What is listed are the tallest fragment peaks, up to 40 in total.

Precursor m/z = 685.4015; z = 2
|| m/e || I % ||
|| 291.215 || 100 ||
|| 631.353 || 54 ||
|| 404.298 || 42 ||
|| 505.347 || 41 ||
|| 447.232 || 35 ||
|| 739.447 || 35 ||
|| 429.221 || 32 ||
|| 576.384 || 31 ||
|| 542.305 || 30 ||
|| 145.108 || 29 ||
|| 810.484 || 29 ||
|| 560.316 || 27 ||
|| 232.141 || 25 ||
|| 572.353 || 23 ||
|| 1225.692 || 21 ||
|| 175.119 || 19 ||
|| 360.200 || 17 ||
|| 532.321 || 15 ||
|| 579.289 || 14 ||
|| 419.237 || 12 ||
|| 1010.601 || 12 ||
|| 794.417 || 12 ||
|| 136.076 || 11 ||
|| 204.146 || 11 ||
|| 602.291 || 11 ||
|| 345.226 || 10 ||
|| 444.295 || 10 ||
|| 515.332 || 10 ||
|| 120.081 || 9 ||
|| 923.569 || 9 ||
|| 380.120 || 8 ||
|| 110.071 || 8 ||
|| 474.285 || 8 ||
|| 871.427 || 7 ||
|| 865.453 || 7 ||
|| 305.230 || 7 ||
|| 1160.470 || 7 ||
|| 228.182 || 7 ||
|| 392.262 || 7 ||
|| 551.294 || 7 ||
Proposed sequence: [iTRAQ4plex]-SQSLAYATLK[iTRAQ4plex], almost certain
Precursor mass error: +2.0 ppm | Intensity explained: 76% | Backbone bonds with an ion: 9 of 9 | Observed mass: 1368.788 Da | Residues whose order the peaks leave open: none
Annotated peaks: 291.22 (y1), 631.35 (b5), 404.30 (y2), 505.35 (y3), 447.23 (b3), 739.45 (y5), 429.22 (b3-H2O), 576.38 (y4), 542.31 (b4-H2O), 145.11 (intact tag), 810.48 (y6), 560.32 (b4), 232.14 (b1), 360.20 (b2), 532.32 (a4), 419.24 (a3), 1010.60 (y8), 794.42 (b6), 136.08 (imm(Y)), 204.15 (a1), 923.57 (y7), 865.45 (b7)

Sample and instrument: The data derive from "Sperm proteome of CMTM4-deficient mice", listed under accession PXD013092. Biological source: Mus musculus. Sample details: material: sperm; itraq mix: Cmtm4 knockout and wild type. Protease: trypsin. Run on Q Exactive.